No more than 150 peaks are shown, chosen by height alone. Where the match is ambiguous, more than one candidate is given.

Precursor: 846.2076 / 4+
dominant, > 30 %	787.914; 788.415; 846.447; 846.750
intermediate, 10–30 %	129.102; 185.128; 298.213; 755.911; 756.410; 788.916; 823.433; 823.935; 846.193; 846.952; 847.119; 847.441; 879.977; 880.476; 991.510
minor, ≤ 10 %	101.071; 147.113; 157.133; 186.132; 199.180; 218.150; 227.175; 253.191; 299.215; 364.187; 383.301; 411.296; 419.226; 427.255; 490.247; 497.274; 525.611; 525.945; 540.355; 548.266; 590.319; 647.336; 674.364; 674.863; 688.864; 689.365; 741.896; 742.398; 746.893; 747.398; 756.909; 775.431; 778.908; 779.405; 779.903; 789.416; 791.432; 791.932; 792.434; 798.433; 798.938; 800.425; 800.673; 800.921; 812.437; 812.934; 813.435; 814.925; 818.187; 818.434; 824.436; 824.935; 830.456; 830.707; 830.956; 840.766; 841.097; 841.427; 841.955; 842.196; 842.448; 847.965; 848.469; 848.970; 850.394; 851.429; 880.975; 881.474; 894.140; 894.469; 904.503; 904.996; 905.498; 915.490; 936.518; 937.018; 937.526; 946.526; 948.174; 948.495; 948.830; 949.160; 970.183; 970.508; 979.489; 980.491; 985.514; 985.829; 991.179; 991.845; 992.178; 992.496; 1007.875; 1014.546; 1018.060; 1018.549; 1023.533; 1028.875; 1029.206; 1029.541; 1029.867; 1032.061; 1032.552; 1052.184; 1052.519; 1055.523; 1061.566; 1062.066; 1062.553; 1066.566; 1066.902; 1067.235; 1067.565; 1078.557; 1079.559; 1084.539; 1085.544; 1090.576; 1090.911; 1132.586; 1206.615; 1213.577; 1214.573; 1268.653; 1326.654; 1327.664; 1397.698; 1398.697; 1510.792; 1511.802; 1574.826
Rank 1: IALIEYKDGEKSYILAPTGLQVGM(+15.99)KVESGQK, 99%
Mods: oxidation on M24; Formula: C151H249N37O48S; Theoretical neutral mass: 3380.7901 Da; Share of listed intensity explained: 59%; Protein match: Large ribosomal subunit protein uL2 (rplB, B2UMT7); Protein positions: 91-121; Protein's organism: Akkermansia muciniphila; Residues the ladder does not order: I1-A2, E5-D8, G9-E10, P17-T18, G23-M24, S28-Q30
Marked peaks:
ion	m/z
y1	147.11
y4	419.23
y5	548.27
y6	647.34
y7	775.43
y9	979.49
y9++	490.25
y10	1078.56
y11	1206.62
y13++	688.86
y15	1574.83
y15++	787.91
y15+++	525.61
y16++	823.43
y17++	879.98
y18++	936.52
y19++	1018.06
y20++	1061.57
y27+++	991.18
y28+++	1028.88
y29+++	1066.57
b2	185.13
b3	298.21
b4	411.30
b8	946.53
b10	1132.59
b12++	674.36
b13	1510.79
b14++	812.44
b16++	904.50
b19++	1032.06
y1-H2O	129.10
y9-CH4SO	915.49
y15-CH4SO++	755.91
y15-H2O++	778.91
y15-NH3++	779.41
y16-CH4SO++	791.43
y16-NH3++	814.93
b13-H2O++	746.89
b19-NH3++	1023.53
a2	157.13
a4	383.30
prec-NH3++++	841.96
int(LI-CO)	199.18
int(LI)	227.18
int(SYI)	364.19
int(ALIE)	427.26
int(PTGLQ)	497.27
Q immonium	101.07
b2 13C	186.13
b3 13C	299.22
y15+++ 13C	525.95
b12++ 13C	674.86
y13++ 13C	689.37
b13-H2O++ 13C	747.40
y15-CH4SO++ 13C	756.41
y15-CH4SO++ 13C2	756.91
y15-NH3++ 13C	779.90
y15++ 13C	788.42
y15++ 13C2	788.92
y15++ 13C3	789.42
y16-CH4SO++ 13C	791.93
y16-CH4SO++ 13C2	792.43
b14++ 13C	812.93
b14++ 13C2	813.44
y16++ 13C	823.94
y16++ 13C2	824.44
y16++ 13C3	824.94
y17++ 13C	880.48
y17++ 13C2	880.98
y17++ 13C3	881.47
y18++ 13C	937.02
y18++ 13C2	937.53
y9 13C	980.49
y27+++ 13C	991.51
y27+++ 13C2	991.85
y27+++ 13C3	992.18
y28+++ 13C	1029.21
y28+++ 13C2	1029.54
y28+++ 13C3	1029.87
y20++ 13C	1062.07
y29+++ 13C	1066.90
y29+++ 13C2	1067.24
y29+++ 13C3	1067.57
y10 13C	1079.56
b13 13C	1511.80

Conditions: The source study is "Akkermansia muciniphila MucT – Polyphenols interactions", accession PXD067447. Derived from Akkermansia muciniphila ATCC BAA-835. The sample: strain: MucT (ATCC BAA-835); material: cells; medium: basal medium; treatment: vehicle control; time: 21 h. Proteolysis: trypsin. Data were collected with HCD fragmentation on Orbitrap Exploris 480.